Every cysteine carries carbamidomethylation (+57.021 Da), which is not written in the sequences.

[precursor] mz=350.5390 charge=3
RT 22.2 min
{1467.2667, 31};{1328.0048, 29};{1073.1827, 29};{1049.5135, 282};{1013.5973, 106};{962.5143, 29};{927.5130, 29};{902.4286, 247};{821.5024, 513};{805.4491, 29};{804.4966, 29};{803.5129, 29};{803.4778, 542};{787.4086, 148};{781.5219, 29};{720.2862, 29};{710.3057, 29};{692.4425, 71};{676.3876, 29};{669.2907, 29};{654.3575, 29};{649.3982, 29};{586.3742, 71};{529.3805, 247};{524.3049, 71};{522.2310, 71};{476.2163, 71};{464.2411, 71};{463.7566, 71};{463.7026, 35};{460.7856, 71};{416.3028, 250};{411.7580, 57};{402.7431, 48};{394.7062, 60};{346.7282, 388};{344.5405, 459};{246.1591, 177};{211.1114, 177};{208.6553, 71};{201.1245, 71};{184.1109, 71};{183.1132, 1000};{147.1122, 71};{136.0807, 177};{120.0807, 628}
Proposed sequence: EVEYLLRK [0.99]
PTMs: none; Molecular formula: C48H80N12O14; Monoisotopic mass: 1048.5917 Da; Precursor error: +3.3 ppm; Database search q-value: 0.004; Order not shown by the fragments: L6-R7
Identified fragments:
y1 147.1122
y3 416.3028
y3++ 208.6553
y4 529.3805
y5 692.4425
y5++ 346.7282
y6 821.5024
y7++ 460.7856
y6-H2O 803.4778
y6-NH3++ 402.7431
b2-H2O 211.1114
a2 201.1245
prec-H2O+++ 344.5405

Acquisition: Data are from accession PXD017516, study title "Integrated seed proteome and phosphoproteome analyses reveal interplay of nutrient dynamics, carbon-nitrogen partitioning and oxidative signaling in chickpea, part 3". The sample was taken from Cicer arietinum. Peptides were produced with trypsin as the protease. The instrument was TripleTOF 6600.